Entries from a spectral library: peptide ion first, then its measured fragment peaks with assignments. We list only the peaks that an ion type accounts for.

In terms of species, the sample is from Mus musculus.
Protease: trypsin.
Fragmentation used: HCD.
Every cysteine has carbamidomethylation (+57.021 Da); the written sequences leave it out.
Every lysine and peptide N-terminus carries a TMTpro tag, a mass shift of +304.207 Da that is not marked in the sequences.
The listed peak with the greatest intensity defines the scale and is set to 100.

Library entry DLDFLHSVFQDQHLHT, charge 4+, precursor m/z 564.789
BEGIN PEAKS
    120.066, 15 "y1"
    120.081, 100 "immonium F"
    239.114, 13 "y2-H2O"
    257.125, 22 "y2"
    305.215, 10 "whole tag"
    309.162, 15 "y5-H2O++"
    309.654, 25 "y5-NH3++"
    370.209, 9 "y3"
    420.242, 20 "b1"
    507.268, 13 "y4"
    513.247, 8 "y8++"
    523.287, 18 "b6++"
    557.797, 28 "b7-H2O++"
    560.535, 9 "precursor-NH3++++"
    566.803, 24 "b7++"
    607.331, 35 "b8-H2O++"
    616.338, 10 "b8++"
    648.353, 73 "b3"
    674.825, 9 "y11++"
    675.326, 14 "y11++ isotope"
    689.872, 15 "b9++"
    750.352, 12 "y6"
    767.426, 12 "a4"
    795.421, 46 "b4"
    811.413, 22 "b11++"
    861.392, 13 "y7-NH3"
    875.439, 8 "b12++"
    908.504, 45 "b5"
    1025.480, 10 "y8"
END PEAKS
How sure: confident, 99%